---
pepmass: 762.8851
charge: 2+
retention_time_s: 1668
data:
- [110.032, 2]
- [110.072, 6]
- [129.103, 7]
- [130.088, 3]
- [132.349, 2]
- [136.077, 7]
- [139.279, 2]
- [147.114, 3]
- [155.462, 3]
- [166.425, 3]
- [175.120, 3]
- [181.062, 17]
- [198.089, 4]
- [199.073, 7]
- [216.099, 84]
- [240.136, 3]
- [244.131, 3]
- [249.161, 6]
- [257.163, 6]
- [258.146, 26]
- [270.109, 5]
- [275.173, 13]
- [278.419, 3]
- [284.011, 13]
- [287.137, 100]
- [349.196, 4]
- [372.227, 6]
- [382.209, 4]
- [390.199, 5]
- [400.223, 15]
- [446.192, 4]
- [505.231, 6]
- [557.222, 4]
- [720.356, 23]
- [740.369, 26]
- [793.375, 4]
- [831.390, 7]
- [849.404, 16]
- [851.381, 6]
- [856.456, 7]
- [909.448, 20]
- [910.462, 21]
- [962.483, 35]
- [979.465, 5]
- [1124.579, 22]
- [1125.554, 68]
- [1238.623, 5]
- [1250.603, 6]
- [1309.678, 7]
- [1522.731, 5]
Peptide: SQAIYLESKDN[Deamidated]QK
Match confidence: near certain
Modified residues: deamidation on N11
Precursor error: +5.8 ppm
From protein: Sin3 histone deacetylase corepressor complex component SDS3 (SUDS3, Q9H7L9)
Taxon: Homo sapiens
Measured neutral mass: 1523.756 Da
Residues whose order the peaks leave open: S1-Q2, S8-K9
Labelled peaks:
m/z 129.103: y1-H2O
m/z 130.088: y1-NH3
m/z 136.077: imm(Y)
m/z 147.114: y1
m/z 198.089: b2-H2O
m/z 199.073: b2-NH3
m/z 216.099: b2
m/z 244.131: int(KD)
m/z 257.163: y2-H2O
m/z 258.146: y2-NH3
m/z 270.109: b3-NH3
m/z 275.173: y2
m/z 287.137: b3
m/z 372.227: a4
m/z 382.209: b4-H2O
m/z 390.199: y3
m/z 400.223: b4
m/z 446.192: int(SKDN[Deamidated])
m/z 505.231: y4
m/z 720.356: y6
m/z 831.390: y7-H2O
m/z 849.404: y7
m/z 962.483: y8
m/z 1125.554: y9
m/z 1238.623: y10
m/z 1250.603: b11
m/z 1309.678: y11

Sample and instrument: The sample was obtained from Homo sapiens. The sample was digested using trypsin. The fragmentation method was HCD.